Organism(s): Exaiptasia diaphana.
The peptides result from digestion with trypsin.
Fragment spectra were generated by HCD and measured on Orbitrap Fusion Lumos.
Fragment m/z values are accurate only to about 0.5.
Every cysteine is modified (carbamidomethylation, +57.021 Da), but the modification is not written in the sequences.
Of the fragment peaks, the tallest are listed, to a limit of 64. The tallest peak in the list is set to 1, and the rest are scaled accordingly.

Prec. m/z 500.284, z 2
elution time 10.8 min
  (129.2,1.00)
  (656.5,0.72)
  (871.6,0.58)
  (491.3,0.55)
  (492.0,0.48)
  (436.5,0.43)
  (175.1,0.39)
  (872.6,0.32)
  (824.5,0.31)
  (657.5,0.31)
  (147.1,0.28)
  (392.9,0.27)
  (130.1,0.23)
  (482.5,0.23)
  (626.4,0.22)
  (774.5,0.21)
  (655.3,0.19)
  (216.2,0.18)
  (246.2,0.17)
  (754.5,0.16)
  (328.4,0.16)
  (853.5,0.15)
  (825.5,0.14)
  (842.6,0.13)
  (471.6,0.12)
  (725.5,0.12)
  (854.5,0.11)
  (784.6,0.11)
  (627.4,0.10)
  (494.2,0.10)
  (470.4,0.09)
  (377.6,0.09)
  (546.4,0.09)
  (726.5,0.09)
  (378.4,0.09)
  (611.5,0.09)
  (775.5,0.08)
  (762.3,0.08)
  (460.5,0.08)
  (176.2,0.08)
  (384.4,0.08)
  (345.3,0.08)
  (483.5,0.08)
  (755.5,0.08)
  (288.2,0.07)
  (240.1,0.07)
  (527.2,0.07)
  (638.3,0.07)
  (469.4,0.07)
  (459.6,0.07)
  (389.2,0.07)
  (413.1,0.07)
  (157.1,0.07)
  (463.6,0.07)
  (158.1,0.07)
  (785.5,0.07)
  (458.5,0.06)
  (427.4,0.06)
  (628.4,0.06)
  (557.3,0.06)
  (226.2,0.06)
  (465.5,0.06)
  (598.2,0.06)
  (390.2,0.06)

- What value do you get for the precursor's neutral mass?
  998.553 Da, where the mass equals 2 times (m/z − 1.00728).

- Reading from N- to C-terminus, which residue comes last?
  It is lysine (K).

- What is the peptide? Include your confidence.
    KPYEHVVK, probability 99%

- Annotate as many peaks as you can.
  {"y1-H2O": 129.2, "y1": 147.1, "b2": 226.2, "y2": 246.2, "b5^2+ or y3-NH3": 328.4, "y3": 345.3, "b3": 389.2, "y7^2+": 436.5, "y4": 482.5, "y4 isotope": 483.5, "precursor-H2O^2+": 491.3, "y5": 611.5, "b5-NH3": 638.3, "b5": 655.3, "b6": 754.5, "b6 isotope": 755.5, "y6": 774.5, "y6 isotope": 775.5, "b7": 853.5, "y7": 871.6, "y7 isotope": 872.6}

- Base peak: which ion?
  mz=129.2; ion=y1-H2O; description=the last residue (K), charge 1+ after loss of water

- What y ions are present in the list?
  y1, y2, y3, y4, y5, y6 and y7.